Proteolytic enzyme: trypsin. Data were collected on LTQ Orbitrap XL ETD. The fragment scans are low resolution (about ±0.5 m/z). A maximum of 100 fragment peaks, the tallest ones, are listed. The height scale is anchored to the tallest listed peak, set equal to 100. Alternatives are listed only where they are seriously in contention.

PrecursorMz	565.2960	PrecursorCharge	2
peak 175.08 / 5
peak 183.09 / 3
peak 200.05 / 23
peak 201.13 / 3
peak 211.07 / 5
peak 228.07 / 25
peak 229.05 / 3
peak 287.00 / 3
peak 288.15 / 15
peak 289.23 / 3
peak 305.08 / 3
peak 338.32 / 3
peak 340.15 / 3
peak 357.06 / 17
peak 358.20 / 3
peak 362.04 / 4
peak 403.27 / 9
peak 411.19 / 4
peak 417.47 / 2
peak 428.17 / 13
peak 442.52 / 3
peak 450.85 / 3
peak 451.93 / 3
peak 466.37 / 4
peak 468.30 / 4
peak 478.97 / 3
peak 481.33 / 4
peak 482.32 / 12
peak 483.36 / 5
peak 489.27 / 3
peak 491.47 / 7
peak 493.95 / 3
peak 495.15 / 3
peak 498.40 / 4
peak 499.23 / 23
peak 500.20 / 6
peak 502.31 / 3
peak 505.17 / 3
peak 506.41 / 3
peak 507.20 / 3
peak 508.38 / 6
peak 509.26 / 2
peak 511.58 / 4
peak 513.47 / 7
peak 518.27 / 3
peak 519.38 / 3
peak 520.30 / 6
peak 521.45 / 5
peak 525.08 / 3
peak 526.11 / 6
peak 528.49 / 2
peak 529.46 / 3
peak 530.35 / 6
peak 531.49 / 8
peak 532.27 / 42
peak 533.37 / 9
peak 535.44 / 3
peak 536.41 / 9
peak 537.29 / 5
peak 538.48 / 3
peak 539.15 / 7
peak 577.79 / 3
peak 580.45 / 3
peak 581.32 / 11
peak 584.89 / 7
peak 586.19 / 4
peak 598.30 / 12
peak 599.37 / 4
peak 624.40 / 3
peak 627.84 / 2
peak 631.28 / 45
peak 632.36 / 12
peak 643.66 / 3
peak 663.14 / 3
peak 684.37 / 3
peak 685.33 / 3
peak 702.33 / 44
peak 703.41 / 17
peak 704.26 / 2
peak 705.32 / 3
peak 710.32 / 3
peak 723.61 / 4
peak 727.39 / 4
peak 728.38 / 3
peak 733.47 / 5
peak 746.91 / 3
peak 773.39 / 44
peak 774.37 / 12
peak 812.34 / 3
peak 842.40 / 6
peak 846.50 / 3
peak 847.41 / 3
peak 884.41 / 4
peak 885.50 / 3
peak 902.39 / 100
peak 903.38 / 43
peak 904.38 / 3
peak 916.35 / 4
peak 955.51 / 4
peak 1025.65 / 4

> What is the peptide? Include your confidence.
* NIEAAVEDLR (confidence 99%)

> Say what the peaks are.
y1: 175.08
a2: 200.05
b2-NH3: 211.07
b2: 228.07
y2: 288.15
b3-NH3: 340.15
b3: 357.06
b3 isotope: 358.20
y3: 403.27
b4-NH3: 411.19
b4: 428.17
b5: 499.23
b5 isotope: 500.20
y4: 532.27
y4 isotope: 533.37
b6-NH3: 581.32
b6: 598.30
b6 isotope: 599.37
y5: 631.28
y5 isotope: 632.36
y6-H2O: 684.37
y6-NH3: 685.33
y6: 702.33
y6 isotope: 703.41
b7-NH3: 710.32
b7: 727.39
y7: 773.39
y7 isotope: 774.37
b8: 842.40
y8-H2O: 884.41
y8-H2O isotope: 885.50
y8: 902.39
y8 isotope: 903.38
b9: 955.51